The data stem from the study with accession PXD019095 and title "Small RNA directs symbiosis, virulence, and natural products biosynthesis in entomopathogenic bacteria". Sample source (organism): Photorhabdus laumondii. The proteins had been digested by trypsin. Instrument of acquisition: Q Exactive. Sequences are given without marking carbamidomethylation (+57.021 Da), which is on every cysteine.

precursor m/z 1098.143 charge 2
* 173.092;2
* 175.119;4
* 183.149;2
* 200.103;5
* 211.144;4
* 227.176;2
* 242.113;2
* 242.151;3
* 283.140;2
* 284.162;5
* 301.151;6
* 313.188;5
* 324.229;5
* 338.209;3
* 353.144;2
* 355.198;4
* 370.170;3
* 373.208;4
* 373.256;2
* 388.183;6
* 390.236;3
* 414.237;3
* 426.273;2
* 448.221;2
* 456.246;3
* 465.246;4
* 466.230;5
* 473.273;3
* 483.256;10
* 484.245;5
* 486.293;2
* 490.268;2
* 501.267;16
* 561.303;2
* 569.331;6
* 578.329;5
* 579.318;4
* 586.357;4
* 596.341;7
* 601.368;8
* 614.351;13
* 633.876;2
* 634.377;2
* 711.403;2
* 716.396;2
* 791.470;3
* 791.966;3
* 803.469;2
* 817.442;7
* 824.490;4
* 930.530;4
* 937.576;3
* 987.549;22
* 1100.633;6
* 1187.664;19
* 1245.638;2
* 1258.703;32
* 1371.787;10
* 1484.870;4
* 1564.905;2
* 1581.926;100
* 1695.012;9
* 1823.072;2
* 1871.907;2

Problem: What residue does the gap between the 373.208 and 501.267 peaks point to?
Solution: The spacing of 128.059 matches glutamine (Q), whose residue mass is 128.059.

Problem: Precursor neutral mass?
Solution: Neutral mass = 2 × (m/z − 1.00728) = 2194.271 Da.

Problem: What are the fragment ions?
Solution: 175.119 y1 +R; 373.256 y3 +VV; 601.368 y5 +VE; 716.396 y6 +D; 817.442 y7 +T; 930.530 y8 +I; 987.549 y9 +G; 1100.633 y10 +L; 1187.664 y11 +S; 1258.703 y12 +A; 1371.787 y13 +I; 1484.870 y14 +L; 1581.926 y15 +P; 791.470 y15 2+; 1695.012 y16 +L; 373.208 b4; 501.267 b5 +Q; 614.351 b6 +L; 711.403 b7 +P; 824.490 b8 +L; 937.576 b9 +I; 1564.905 y15-NH3; 284.162 b3-H2O; 355.198 b4-H2O; 483.256 b5-H2O; 484.245 b5-NH3; 596.341 b6-H2O; 473.273 a5; 586.357 a6; 173.092 internal TA; 183.149 internal LP-CO; 200.103 internal AQ; 211.144 internal LP; 227.176 internal LI; 242.151 internal QL; 283.140 internal TAQ-H2O; 301.151 internal TAQ; 313.188 internal AQL; 324.229 internal LPL; 388.183 internal STAQ; 414.237 internal TAQL; 791.966 y15 2+ iso1

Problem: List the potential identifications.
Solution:
- LSTAQLPLIASLGITDVEVVR (prob. 0.90)